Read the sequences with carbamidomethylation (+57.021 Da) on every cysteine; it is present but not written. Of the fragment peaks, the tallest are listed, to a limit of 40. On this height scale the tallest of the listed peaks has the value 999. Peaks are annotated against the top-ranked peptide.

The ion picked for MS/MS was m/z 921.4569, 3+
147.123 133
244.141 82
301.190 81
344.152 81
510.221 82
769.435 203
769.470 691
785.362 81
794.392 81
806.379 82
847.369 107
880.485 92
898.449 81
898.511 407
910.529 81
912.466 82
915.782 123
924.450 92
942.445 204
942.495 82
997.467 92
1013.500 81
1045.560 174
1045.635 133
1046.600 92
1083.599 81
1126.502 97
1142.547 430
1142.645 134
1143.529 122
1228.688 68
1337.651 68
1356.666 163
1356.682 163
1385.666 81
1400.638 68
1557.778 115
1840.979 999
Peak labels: 301.190: y5++, 769.470: y7, 898.511: y8, 1045.560: y9, 942.495: b8, 1013.500: b9, 1142.547: b10, 1356.682: b12, 1557.778: b14, 997.467: b17++, 880.485: y8-H2O, 1337.651: y23-NH3++, 924.450: b8-H2O, 915.782: precursor-NH3+++
Peptide call: AYHEQLTVAEITNSCFEPANQLVK
Assignment confidence: probable, 90%
Alternatives: none found
Elemental formula: C121H188N32O40S; Theoretical neutral mass: 2761.3381 Da; Precursor mass error: +3.9 ppm; Bonds covered: 9 of 23

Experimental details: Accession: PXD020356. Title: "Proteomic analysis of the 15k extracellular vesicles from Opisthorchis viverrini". The sample derives from Opisthorchis viverrini. 15k EVs trypsin-shaved for surface peptides; sonicated to release cargo; pellet solubilised in Triton X-100/SDS for membrane proteins; SDS-PAGE in-gel digestion; Zip-Tip desalting; nanoLC C18 3-40% acetonitrile gradient; TripleTOF 6600 positive-mode IDA. The sample: material: extracellular vesicles pelleting at 15,000 g (microvesicles); extract: EV cargo (luminal) proteins. Digestion: trypsin. Which instrument? TripleTOF 6600.